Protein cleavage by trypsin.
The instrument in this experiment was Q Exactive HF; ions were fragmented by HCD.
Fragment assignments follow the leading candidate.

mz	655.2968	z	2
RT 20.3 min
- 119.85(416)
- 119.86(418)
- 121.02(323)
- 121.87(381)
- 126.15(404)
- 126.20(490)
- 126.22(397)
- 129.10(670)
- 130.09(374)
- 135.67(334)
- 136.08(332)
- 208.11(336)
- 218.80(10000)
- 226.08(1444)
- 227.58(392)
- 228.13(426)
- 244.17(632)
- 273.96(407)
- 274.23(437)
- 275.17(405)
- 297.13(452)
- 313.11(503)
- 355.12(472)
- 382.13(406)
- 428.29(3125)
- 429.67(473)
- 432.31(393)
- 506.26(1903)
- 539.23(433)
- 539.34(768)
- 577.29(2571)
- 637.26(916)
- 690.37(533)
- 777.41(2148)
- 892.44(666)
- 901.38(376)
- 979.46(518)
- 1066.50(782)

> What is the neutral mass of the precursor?
1308.579 Da, where the mass equals 2 times (m/z − 1.00728).

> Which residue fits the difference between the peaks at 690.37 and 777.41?
The step is 87.04; serine (S) has residue mass 87.03 and matches it.

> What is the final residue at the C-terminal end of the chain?
K (lysine).

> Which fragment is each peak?
577.29: y6, 777.41: y8, 506.26: y5, 226.08: b2-H2O, 1066.50: y11, 129.10: y1-H2O, 892.44: y9, 690.37: y7, 979.46: y10, 313.11: b3-H2O, 275.17: y2, 130.09: y1-NH3

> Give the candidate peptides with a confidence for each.
ENSSDSLASGSQK (prob. 0.99)

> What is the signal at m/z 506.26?
Peak at m/z 506.26, assigned y5: the last 5 residues (SGSQK), charge 1+.

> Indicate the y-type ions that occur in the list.
y2, y5, y6, y7, y8, y9, y10 and y11.

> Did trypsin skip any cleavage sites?
Count: 0.